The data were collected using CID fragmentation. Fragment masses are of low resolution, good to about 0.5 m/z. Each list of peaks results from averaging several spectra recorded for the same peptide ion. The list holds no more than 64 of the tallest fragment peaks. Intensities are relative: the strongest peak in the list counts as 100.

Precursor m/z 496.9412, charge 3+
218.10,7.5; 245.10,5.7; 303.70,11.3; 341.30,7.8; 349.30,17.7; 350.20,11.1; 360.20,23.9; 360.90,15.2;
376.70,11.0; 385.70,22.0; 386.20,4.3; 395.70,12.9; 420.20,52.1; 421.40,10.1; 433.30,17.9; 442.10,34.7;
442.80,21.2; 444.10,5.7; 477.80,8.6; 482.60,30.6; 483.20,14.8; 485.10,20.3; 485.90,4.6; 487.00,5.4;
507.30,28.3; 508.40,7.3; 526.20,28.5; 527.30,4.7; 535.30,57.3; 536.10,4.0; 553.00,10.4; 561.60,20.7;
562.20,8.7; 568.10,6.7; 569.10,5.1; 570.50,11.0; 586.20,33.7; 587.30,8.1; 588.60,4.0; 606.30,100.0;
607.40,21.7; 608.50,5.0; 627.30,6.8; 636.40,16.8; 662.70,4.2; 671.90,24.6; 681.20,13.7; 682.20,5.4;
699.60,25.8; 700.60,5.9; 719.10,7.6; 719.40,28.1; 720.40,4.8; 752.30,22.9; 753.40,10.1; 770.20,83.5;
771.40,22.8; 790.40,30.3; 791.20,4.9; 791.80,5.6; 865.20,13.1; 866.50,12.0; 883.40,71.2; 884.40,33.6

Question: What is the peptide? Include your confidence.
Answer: AGTENLLALVSAMAK
How sure: high

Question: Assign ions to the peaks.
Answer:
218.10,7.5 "y2"; 245.10,5.7 "?"; 303.70,11.3 "y6++"; 341.30,7.8 "?"; 349.30,17.7 "y3"; 350.20,11.1 "?"; 360.20,23.9 "y7++"; 360.90,15.2 "?";
376.70,11.0 "b8-H2O++"; 385.70,22.0 "b8++"; 386.20,4.3 "?"; 395.70,12.9 "y8++"; 420.20,52.1 "y4"; 421.40,10.1 "y4 iso1"; 433.30,17.9 "b9-H2O++"; 442.10,34.7 "b9++";
442.80,21.2 "?"; 444.10,5.7 "?"; 477.80,8.6 "?"; 482.60,30.6 "?"; 483.20,14.8 "?"; 485.10,20.3 "?"; 485.90,4.6 "?"; 487.00,5.4 "?";
507.30,28.3 "y5"; 508.40,7.3 "y5 iso1"; 526.20,28.5 "?"; 527.30,4.7 "?"; 535.30,57.3 "b11++"; 536.10,4.0 "?"; 553.00,10.4 "?"; 561.60,20.7 "?";
562.20,8.7 "?"; 568.10,6.7 "?"; 569.10,5.1 "?"; 570.50,11.0 "?"; 586.20,33.7 "b6"; 587.30,8.1 "b6 iso1"; 588.60,4.0 "?"; 606.30,100.0 "y6";
607.40,21.7 "y6 iso1"; 608.50,5.0 "?"; 627.30,6.8 "b13-H2O++"; 636.40,16.8 "b13++"; 662.70,4.2 "?"; 671.90,24.6 "b14++ or y13-H2O++"; 681.20,13.7 "?"; 682.20,5.4 "?";
699.60,25.8 "?"; 700.60,5.9 "?"; 719.10,7.6 "?"; 719.40,28.1 "y7"; 720.40,4.8 "y7 iso1"; 752.30,22.9 "?"; 753.40,10.1 "?"; 770.20,83.5 "b8";
771.40,22.8 "?"; 790.40,30.3 "y8"; 791.20,4.9 "?"; 791.80,5.6 "?"; 865.20,13.1 "?"; 866.50,12.0 "?"; 883.40,71.2 "b9"; 884.40,33.6 "b9 iso1"

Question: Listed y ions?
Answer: y2, y3, y4, y5, y6, y7 and y8.

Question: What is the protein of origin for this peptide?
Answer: D-tagatose-1,6-bisphosphate aldolase subunit GatY (gatY, P0C8J6), residues 57 to 71.

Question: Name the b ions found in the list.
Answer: b6, b8, b9, b11 and b13.